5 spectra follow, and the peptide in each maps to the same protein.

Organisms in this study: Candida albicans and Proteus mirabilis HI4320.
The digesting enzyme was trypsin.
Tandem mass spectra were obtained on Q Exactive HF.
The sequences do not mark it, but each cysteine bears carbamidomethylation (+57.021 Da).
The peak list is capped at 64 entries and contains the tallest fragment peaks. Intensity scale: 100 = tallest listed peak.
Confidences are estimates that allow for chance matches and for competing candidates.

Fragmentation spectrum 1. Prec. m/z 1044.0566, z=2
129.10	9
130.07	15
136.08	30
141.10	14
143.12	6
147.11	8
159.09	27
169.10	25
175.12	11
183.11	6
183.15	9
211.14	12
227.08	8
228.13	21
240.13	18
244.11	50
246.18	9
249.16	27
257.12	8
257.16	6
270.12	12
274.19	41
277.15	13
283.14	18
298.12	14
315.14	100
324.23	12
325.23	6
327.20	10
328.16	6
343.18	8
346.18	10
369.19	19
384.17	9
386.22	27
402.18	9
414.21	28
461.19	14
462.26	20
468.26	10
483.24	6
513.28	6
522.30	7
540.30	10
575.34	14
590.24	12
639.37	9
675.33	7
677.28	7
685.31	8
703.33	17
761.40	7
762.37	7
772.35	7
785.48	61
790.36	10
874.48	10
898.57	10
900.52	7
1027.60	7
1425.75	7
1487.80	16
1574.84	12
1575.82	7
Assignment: WGAVVSPTFDELPIISEVK
Estimated confidence: 99%
Ion assignments:
y1: 147.11
y2: 246.18
y4: 462.26
y5: 575.34
y7: 785.48
y8: 898.57
y9: 1027.60
y13: 1487.80
y14: 1574.84
b2: 244.11
b3: 315.14
b4: 414.21
b5: 513.28
y1-H2O: 129.10
a4: 386.22
GAV internal: 228.13
LPI internal: 324.23
GAVV internal: 327.20
PTF-H2O internal: 328.16
PTF internal: 346.18
PIISE internal: 540.30
PTFDE internal: 590.24
PIISEV internal: 639.37
PTFDEL internal: 703.33
immonium W: 159.09

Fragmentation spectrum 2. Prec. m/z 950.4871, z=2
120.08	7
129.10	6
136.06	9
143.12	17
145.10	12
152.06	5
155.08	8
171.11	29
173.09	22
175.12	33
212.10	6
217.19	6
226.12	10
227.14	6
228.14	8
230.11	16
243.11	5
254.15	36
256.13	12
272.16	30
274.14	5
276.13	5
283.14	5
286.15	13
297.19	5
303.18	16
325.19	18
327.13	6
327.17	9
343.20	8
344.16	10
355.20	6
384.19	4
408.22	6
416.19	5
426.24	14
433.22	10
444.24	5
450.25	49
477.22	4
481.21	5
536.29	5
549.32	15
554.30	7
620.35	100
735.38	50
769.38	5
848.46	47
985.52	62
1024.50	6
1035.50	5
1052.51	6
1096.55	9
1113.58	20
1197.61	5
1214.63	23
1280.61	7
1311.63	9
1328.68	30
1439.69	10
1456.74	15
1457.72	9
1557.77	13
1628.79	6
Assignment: VATATQNTQHLDAVFQR
Estimated confidence: 99%
Ion assignments:
y1: 175.12
y2: 303.18
y3: 450.25
y4: 549.32
y5: 620.35
y6: 735.38
y7: 848.46
y8: 985.52
y9: 1113.58
y10: 1214.63
y11: 1328.68
y12: 1456.74
y13: 1557.77
b2: 171.11
b3: 272.16
b4: 343.20
b5: 444.24
b10: 1052.51
b12: 1280.61
y2-NH3: 286.15
y3-NH3: 433.22
y9-NH3: 1096.55
y10-NH3: 1197.61
y11-NH3: 1311.63
y12-NH3: 1439.69
b3-H2O: 254.15
b4-H2O: 325.19
b5-H2O: 426.24
b6-H2O: 554.30
b8-H2O: 769.38
b10-NH3: 1035.50
a2: 143.12
AT-CO internal: 145.10
AT-H2O internal: 155.08
AT internal: 173.09
TQ-H2O internal: 212.10
TQ internal: 230.11
QN internal: 243.11
TAT-H2O internal: 256.13
TAT internal: 274.14
FQ internal: 276.13
TQN internal: 344.16
NTQH internal: 481.21
immonium F: 120.08

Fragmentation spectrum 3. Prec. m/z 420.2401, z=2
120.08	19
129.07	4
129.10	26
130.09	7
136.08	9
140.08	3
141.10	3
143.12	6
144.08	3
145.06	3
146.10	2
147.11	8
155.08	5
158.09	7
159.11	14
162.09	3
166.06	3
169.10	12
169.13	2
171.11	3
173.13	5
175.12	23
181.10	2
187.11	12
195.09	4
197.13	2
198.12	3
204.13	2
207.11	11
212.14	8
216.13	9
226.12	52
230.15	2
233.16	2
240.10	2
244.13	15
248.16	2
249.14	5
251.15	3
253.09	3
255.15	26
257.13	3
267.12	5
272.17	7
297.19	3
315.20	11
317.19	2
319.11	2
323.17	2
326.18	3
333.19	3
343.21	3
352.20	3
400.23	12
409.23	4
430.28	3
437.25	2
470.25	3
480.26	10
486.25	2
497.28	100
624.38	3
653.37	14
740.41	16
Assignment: VSGVPGAPR
Estimated confidence: 99%
Ion assignments:
y1: 175.12
y2: 272.17
y3: 343.21
y4: 400.23
y5: 497.28
y5^2: 249.14
y7: 653.37
y8: 740.41
b2: 187.11
b3: 244.13
y1-NH3: 158.09
y2-NH3: 255.15
y3-NH3: 326.18
y5-NH3: 480.26
b2-H2O: 169.10
b3-H2O: 226.12
a2: 159.11
a3: 216.13
GA internal: 129.07
SG internal: 145.06
PG internal: 155.08
VP-CO internal: 169.13
VP internal: 197.13
PGAP internal: 323.17

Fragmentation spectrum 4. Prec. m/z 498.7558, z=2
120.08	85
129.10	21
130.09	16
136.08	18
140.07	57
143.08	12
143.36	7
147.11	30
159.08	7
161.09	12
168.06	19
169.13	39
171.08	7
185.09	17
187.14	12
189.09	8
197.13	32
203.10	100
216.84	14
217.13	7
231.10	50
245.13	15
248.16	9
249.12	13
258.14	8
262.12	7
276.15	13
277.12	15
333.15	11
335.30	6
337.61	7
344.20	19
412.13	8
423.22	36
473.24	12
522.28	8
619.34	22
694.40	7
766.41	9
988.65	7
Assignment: TEFPVFEK
Estimated confidence: 99%
Ion assignments:
y1: 147.11
y2: 276.15
y3: 423.22
y4: 522.28
y5: 619.34
y6: 766.41
b2: 231.10
y1-H2O: 129.10
y1-NH3: 130.09
y2-H2O: 258.14
a2: 203.10
PV-CO internal: 169.13
PV internal: 197.13
FP-CO internal: 217.13
FP internal: 245.13
FPV internal: 344.20
EFPV internal: 473.24
immonium F: 120.08

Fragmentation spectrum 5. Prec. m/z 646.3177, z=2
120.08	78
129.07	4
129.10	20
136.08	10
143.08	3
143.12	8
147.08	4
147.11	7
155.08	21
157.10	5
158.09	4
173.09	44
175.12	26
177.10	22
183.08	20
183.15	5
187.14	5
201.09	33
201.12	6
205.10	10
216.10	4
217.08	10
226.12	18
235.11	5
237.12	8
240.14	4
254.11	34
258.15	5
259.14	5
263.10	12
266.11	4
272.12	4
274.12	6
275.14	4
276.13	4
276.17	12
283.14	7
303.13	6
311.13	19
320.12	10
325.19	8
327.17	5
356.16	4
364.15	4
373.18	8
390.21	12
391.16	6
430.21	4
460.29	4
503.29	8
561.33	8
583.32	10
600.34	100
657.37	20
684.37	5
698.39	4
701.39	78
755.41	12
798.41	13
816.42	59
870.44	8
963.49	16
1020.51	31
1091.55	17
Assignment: EAAGFDTPLNTR
Estimated confidence: 99%
Ion assignments:
y1: 175.12
y2: 276.17
y3: 390.21
y4: 503.29
y5: 600.34
y6: 701.39
y7: 816.42
y8: 963.49
y9: 1020.51
y10: 1091.55
b2: 201.09
b3: 272.12
y1-NH3: 158.09
y2-NH3: 259.14
y3-NH3: 373.18
y5-NH3: 583.32
y6-NH3: 684.37
y7-H2O: 798.41
b2-H2O: 183.08
b3-H2O: 254.11
b4-H2O: 311.13
a2: 173.09
AG internal: 129.07
AA internal: 143.08
GF-CO internal: 177.10
GF internal: 205.10
NT internal: 216.10
DT internal: 217.08
FD-CO internal: 235.11
FD internal: 263.10
AGF internal: 276.13
GFD internal: 320.12
PLN internal: 325.19
FDT internal: 364.15
immonium F: 120.08

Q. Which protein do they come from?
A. Amino acid deaminase (aad, B4EZ74, Proteus mirabilis).

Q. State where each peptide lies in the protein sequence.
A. EAAGFDTPLNTR (160-171), VSGVPGAPR (283-291), VATATQNTQHLDAVFQR (374-390), TEFPVFEK (393-400), WGAVVSPTFDELPIISEVK (407-425).

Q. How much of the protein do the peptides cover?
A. The peptides cover 65 of the 473 residues, i.e. 14%.